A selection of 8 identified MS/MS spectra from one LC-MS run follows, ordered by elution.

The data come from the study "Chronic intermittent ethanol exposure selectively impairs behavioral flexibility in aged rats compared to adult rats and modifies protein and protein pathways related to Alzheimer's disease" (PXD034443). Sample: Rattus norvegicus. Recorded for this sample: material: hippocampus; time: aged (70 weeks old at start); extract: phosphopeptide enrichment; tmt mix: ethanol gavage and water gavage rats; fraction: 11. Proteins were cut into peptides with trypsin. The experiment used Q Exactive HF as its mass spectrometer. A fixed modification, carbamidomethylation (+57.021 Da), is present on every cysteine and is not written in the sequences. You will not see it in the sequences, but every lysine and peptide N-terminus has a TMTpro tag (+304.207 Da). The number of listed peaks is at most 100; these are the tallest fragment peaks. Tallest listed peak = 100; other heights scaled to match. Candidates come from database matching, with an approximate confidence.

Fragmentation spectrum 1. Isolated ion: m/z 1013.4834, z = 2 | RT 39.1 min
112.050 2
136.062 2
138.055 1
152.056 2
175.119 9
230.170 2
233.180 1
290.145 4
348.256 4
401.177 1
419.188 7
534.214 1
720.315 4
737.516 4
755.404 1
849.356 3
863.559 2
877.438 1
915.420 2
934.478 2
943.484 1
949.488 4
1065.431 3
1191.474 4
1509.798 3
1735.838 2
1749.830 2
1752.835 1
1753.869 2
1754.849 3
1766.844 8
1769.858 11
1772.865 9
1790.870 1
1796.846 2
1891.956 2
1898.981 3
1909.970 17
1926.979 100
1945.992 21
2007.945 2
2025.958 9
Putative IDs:
#1 KGS[Phospho]SEESVDEDR [confident, 98%]
Modified residues: phosphorylation on S3; Monoisotopic mass: 2024.9549 Da; Precursor mass error: -1.3 ppm; Cleavages seen: 8 of 11; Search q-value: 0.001; Precursor neutral mass: 2024.952 Da
Assignments: y1 175.119 | y2 290.145 | y3-H2O 401.177 | y3 419.188 | y4 534.214 | y6 720.315 | b1 737.516 | b9-H3PO4 2+ 755.404 | y7 849.356 | b3-H3PO4 863.559 | b11-H3PO4 2+ 877.438 | y9 1065.431 | y11-H3PO4 1191.474 | b9-H3PO4 1509.798 | b11-H3PO4 1753.869 | prec 2025.958

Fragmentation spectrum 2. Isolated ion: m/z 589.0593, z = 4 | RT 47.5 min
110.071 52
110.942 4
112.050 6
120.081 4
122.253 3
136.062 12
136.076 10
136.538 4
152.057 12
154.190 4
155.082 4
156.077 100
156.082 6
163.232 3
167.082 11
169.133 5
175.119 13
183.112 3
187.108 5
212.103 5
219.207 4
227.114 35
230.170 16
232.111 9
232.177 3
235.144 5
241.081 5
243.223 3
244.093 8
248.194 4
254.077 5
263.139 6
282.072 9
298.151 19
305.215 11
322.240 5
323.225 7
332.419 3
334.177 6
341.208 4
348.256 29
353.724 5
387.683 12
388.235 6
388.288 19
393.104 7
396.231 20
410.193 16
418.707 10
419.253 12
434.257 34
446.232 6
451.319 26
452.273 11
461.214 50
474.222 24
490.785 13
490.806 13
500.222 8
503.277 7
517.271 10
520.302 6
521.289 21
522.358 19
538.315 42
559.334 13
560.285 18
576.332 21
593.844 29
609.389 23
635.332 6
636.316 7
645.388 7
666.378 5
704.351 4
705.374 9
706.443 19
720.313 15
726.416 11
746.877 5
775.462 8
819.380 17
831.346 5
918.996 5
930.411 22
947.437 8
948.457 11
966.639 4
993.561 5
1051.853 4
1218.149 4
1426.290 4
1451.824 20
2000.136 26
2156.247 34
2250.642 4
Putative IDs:
#1 NEKHS[Phospho]PVS[Phospho]PSAK [confident, 99%]
Modified residues: phosphorylation on S5 and phosphorylation on S8; Monoisotopic mass: 2352.2062 Da; Precursor mass error: +0.8 ppm; Cleavages seen: 7 of 11; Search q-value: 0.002; Precursor neutral mass: 2352.208 Da
Assignments: immonium H 110.071 | cleaved tag 305.215 | y4 2+ 353.724 | y5-H3PO4 2+ 388.235 | b1 419.253 | y1 451.319 | b3 2+ 490.806 | a2 520.302 | y2 522.358 | b4 2+ 559.334 | b5-H3PO4 2+ 593.844 | y3 609.389 | y4 706.443 | y5-H3PO4 775.462 | y11-H3PO4 2+ 918.996

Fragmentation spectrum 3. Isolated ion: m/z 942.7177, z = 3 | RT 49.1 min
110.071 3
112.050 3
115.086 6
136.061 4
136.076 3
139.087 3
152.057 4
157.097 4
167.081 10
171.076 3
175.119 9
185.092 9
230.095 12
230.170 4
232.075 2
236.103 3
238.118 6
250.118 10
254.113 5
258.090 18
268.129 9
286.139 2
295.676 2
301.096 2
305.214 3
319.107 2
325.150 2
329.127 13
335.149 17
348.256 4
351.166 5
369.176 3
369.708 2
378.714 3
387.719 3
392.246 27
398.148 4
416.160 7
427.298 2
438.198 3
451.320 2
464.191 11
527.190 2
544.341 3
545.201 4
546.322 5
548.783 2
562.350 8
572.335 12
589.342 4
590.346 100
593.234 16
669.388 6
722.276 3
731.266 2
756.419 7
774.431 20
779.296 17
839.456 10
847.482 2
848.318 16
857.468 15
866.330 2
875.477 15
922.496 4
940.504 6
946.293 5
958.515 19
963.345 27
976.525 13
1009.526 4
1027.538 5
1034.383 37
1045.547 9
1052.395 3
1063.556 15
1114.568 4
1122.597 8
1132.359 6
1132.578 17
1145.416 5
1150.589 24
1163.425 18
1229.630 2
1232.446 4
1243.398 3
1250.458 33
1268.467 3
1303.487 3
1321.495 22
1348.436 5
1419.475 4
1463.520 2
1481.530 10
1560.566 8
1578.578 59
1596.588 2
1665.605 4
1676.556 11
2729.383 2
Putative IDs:
#1 SPTPSTTSSPCASEADS[Phospho]GEEECR [confident, 99%]
Modified residues: phosphorylation on S17; Monoisotopic mass: 2825.1330 Da; Precursor mass error: -0.6 ppm; Cleavages seen: 17 of 22; Precursor neutral mass: 2825.131 Da
Assignments: int PS-CO 157.097 | int PS-H2O 167.081 | y1 175.119 | int PS 185.092 | int PC-CO 230.095 | int CA 232.075 | int PC 258.090 | int TPS-H2O 268.129 | int TPS 286.139 | int CAS-H2O 301.096 | cleaved tag 305.214 | int CAS 319.107 | int PCA 329.127 | y2 335.149 | b1 392.246 | int SPCA 416.160 | y3 464.191 | int PCASE 545.201 | a3 562.350 | b3-H2O 572.335 | b3 590.346 | y4 593.234 | b4-H2O 669.388 | y5 722.276 | b5-H2O 756.419 | b5 774.431 | y6 779.296 | a6 847.482 | y7-H3PO4 848.318 | b6-H2O 857.468 | b6 875.477 | y7 946.293 | b7-H2O 958.515 | y8-H3PO4 963.345 | b7 976.525 | y9-H3PO4 1034.383 | b8-H2O 1045.547 | b8 1063.556 | a9 1122.597 | y9 1132.359 | b9-H2O 1132.578 | b9 1150.589 | y10-H3PO4 1163.425 | b10-H2O 1229.630 | y10-H2O 1243.398 | y11-H3PO4 1250.458 | y12-H3PO4 1321.495 | y11 1348.436 | y12 1419.475 | y13-H3PO4 1481.530 | y14-H3PO4 1578.578 | y15-H3PO4 1665.605 | y14 1676.556

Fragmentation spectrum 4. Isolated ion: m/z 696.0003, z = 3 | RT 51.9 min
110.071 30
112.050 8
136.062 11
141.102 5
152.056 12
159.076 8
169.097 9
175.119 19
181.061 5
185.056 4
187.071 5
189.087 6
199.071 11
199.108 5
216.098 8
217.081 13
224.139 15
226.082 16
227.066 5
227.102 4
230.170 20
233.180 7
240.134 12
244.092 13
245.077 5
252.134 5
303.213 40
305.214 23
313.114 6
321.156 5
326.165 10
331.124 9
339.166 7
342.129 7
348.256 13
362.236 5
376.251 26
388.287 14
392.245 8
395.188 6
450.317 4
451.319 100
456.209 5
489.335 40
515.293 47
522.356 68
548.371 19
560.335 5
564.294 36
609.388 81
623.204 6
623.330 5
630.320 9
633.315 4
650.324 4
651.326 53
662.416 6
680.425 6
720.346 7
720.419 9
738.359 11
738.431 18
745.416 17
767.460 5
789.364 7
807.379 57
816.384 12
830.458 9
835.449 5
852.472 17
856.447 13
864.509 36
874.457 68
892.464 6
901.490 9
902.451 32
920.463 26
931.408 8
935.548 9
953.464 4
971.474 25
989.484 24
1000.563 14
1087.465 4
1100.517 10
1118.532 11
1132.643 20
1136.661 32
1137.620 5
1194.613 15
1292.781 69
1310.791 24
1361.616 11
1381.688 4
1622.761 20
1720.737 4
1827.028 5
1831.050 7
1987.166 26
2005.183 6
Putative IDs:
#1 GSDSSS[Phospho]LSENESAK [probable, 95%]
Modified residues: phosphorylation on S6; Monoisotopic mass: 2084.9760 Da; Precursor mass error: +1.5 ppm; Cleavages seen: 9 of 13; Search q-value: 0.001; Precursor neutral mass: 2084.979 Da
Assignments: cleaved tag 305.214 | int SEN-H2O 313.114 | int SEN 331.124 | b1 362.236 | y1 451.319 | y2 522.356 | b3 564.294 | y3 609.388 | a4 623.330 | b4-H2O 633.315 | b4 651.326 | b5-H2O 720.346 | y4-H2O 720.419 | b5 738.359 | y4 738.431 | b6-H3PO4 807.379 | y5-NH3 835.449 | y5 852.472 | b7-H3PO4 920.463 | b8-H2O 1087.465

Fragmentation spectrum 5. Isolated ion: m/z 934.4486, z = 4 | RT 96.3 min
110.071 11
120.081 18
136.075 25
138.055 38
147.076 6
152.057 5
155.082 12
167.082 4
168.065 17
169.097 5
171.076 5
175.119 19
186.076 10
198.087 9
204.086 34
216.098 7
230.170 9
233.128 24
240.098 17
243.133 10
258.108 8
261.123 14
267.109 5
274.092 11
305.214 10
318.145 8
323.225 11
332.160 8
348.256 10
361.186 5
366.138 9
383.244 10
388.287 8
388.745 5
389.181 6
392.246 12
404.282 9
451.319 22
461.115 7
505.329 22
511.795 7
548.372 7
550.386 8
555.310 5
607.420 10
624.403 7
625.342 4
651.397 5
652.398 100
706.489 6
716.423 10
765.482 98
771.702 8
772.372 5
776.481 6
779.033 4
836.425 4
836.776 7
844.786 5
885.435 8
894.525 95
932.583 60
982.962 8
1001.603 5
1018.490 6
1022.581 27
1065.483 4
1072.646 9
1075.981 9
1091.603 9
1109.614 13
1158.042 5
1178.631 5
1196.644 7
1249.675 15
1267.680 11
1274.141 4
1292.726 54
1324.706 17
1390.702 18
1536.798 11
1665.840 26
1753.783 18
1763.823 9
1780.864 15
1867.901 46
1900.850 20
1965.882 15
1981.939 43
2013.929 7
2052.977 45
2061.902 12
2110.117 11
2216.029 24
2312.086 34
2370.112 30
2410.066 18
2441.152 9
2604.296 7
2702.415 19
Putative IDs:
#1 SLFLEQSSAGPYANSDEEDGYAS[Phospho]PEVKR [confident, 99%]
Modified residues: phosphorylation on S23; Monoisotopic mass: 3733.7646 Da; Precursor mass error: +0.2 ppm; Cleavages seen: 18 of 27; Precursor neutral mass: 3733.765 Da
Assignments: immonium F 120.081 | immonium Y 136.075 | int GP 155.082 | y1 175.119 | int QS-H2O 198.087 | int QS 216.098 | int PY-CO 233.128 | int EQ-H2O 240.098 | int LE 243.133 | int EQ 258.108 | int PY 261.123 | cleaved tag 305.214 | int GPY 318.145 | int PYA 332.160 | int AGPY 389.181 | b1 392.246 | b2 505.329 | y2 607.420 | a3 624.403 | b3 652.398 | y3 706.489 | b4 765.482 | b5 894.525 | y5 932.583 | y6-H3PO4 1001.603 | b6 1022.581 | y7-H3PO4 1072.646 | y16 2+ 1075.981 | b7-H2O 1091.603 | b7 1109.614 | b8-H2O 1178.631 | b8 1196.644 | b9-H2O 1249.675 | b9 1267.680 | y9-H3PO4 1292.726 | b10 1324.706 | y9 1390.702 | y11-H3PO4 1536.798 | y12-H3PO4 1665.840 | y12 1763.823 | y14-H3PO4 1867.901 | y14 1965.882 | y15-H3PO4 1981.939 | y16-H3PO4 2052.977 | y15-H2O 2061.902 | y17-H3PO4 2216.029 | y19-H3PO4 2370.112 | y20-H3PO4 2441.152

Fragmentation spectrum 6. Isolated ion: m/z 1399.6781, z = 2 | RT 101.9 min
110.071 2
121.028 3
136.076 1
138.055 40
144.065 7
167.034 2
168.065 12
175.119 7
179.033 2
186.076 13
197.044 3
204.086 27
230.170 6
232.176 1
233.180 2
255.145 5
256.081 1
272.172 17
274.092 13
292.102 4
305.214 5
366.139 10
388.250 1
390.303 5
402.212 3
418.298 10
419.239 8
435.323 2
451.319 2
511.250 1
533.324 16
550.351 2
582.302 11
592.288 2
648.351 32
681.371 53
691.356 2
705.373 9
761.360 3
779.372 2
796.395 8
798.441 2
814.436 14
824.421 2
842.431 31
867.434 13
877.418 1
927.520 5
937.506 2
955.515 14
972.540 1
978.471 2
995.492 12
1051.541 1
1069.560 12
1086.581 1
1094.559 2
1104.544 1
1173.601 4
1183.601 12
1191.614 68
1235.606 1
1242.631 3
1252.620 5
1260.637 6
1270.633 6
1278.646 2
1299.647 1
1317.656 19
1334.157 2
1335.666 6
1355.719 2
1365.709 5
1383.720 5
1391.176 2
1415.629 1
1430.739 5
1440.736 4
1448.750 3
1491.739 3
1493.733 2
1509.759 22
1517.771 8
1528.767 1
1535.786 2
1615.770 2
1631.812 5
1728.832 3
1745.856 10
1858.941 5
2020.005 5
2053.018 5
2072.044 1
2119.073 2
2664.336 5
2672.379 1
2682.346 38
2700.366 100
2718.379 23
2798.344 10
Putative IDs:
#1 LDDGHLNNSLGS[Phospho]PVQADVYFPR [confident, 99%]
Modified residues: phosphorylation on S12; Monoisotopic mass: 2797.3397 Da; Precursor mass error: +0.7 ppm; Cleavages seen: 21 of 21; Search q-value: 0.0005; Precursor neutral mass: 2797.342 Da
Assignments: immonium H 110.071 | immonium Y 136.076 | y1 175.119 | y2-NH3 255.145 | y2 272.172 | cleaved tag 305.214 | a1 390.303 | y3-NH3 402.212 | b1 418.298 | y3 419.239 | int PVQAD 511.250 | b2 533.324 | y4 582.302 | b3 648.351 | y5 681.371 | b4 705.373 | y6-NH3 779.372 | y6 796.395 | a5 814.436 | b5-H2O 824.421 | b5 842.431 | y7 867.434 | a6 927.520 | b6-H2O 937.506 | b6 955.515 | y8-NH3 978.471 | y8 995.492 | b7-H2O 1051.541 | b7 1069.560 | y9 1094.559 | y10-H2O 1173.601 | b8 1183.601 | y10 1191.614 | a9 1242.631 | b9-H2O 1252.620 | y11-H3PO4 1260.637 | b9 1270.633 | y12-H3PO4 1317.656 | a10 1355.719 | b10-H2O 1365.709 | b10 1383.720 | y12 1415.629 | y13-H3PO4 1430.739 | b11 1440.736 | b12-H3PO4 1509.759 | y14-H3PO4 1517.771 | y15-H3PO4 1631.812 | y16-H3PO4 1745.856 | y17-H3PO4 1858.941 | b17-H3PO4 2020.005 | y19-H3PO4 2053.018 | b18-H3PO4 2119.073 | prec 2798.344

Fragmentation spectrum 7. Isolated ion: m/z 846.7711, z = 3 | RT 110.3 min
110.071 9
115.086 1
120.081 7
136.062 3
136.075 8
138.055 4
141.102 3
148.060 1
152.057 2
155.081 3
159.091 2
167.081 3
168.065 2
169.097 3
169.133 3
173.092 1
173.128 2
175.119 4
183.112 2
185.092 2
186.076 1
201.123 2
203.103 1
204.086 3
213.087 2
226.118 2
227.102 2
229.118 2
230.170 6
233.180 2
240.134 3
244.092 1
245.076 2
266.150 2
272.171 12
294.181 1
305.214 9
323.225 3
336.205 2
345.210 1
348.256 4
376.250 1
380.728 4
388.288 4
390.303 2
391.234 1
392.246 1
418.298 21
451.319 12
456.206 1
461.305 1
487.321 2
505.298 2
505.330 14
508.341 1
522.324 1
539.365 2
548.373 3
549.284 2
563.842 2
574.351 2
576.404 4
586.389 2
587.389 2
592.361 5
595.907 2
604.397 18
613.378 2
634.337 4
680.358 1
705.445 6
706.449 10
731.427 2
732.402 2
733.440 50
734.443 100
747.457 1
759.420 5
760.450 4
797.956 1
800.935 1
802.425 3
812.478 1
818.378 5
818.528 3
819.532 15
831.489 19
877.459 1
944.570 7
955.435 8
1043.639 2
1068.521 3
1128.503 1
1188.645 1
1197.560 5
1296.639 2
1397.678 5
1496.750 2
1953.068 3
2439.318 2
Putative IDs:
#1 SLSPAAIVTVELHYEQGS[Phospho]PR [confident, 99%]
Modified residues: phosphorylation on S18; Monoisotopic mass: 2537.2852 Da; Precursor mass error: +2.5 ppm; Cleavages seen: 9 of 19; Precursor neutral mass: 2537.291 Da
Assignments: immonium H 110.071 | immonium Y 136.075 | y1 175.119 | int PAA 240.134 | y2 272.171 | cleaved tag 305.214 | b1 392.246 | b2-H2O 487.321 | b2 505.330 | b3-H2O 574.351 | b3 592.361 | b5 760.450 | y7-H3PO4 818.378 | b6 831.489 | b7 944.570 | y8-H3PO4 955.435 | b8 1043.639 | y9-H3PO4 1068.521 | y10-H3PO4 1197.560 | y11-H3PO4 1296.639 | y12-H3PO4 1397.678 | y13-H3PO4 1496.750

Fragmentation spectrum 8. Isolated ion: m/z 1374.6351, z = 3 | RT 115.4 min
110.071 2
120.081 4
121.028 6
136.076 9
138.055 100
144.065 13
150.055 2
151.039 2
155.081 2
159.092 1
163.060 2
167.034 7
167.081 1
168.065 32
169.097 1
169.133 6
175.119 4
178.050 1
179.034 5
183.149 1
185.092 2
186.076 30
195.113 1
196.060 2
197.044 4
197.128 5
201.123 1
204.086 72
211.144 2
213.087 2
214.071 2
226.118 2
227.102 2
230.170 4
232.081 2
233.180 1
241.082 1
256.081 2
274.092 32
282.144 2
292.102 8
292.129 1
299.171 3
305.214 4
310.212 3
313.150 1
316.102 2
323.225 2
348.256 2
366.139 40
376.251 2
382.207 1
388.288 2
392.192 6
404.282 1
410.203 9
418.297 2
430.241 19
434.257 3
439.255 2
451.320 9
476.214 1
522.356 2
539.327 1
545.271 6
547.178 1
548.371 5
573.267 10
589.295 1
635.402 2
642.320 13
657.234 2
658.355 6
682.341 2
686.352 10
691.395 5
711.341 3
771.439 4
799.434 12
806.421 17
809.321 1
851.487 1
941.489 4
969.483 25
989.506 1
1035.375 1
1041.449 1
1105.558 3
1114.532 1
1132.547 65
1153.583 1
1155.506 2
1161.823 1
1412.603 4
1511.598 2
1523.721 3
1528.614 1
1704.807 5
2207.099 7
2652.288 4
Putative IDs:
#1 ESGLDYYPPSQYLLPVLEQDGAENSQDS[Phospho]PDGPTR [probable, 90%]
Modified residues: phosphorylation on S28; Monoisotopic mass: 4120.8751 Da; Precursor mass error: +2.0 ppm; Cleavages seen: 11 of 33; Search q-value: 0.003; Precursor neutral mass: 4120.883 Da
Assignments: immonium Y 136.076 | y1 175.119 | int PPS 282.144 | cleaved tag 305.214 | int LPV 310.212 | y6-NH3 2+ 313.150 | int PPSQ 410.203 | y4 430.241 | b1 434.257 | int PVLE 439.255 | int PSQY 476.214 | y5 545.271 | int PPSQY 573.267 | int PSQYL 589.295 | y6 642.320 | int PVLEQD 682.341 | int PPSQYL 686.352 | b4 691.395 | y7-H3PO4 711.341 | b5 806.421 | y7 809.321 | a6 941.489 | b6 969.483 | y9-NH3 1035.375 | b7-H2O 1114.532 | b7 1132.547 | y11-H3PO4 1155.506 | y14-H3PO4 1412.603 | b11-H2O 1523.721 | b12 1704.807 | b21-NH3 2652.288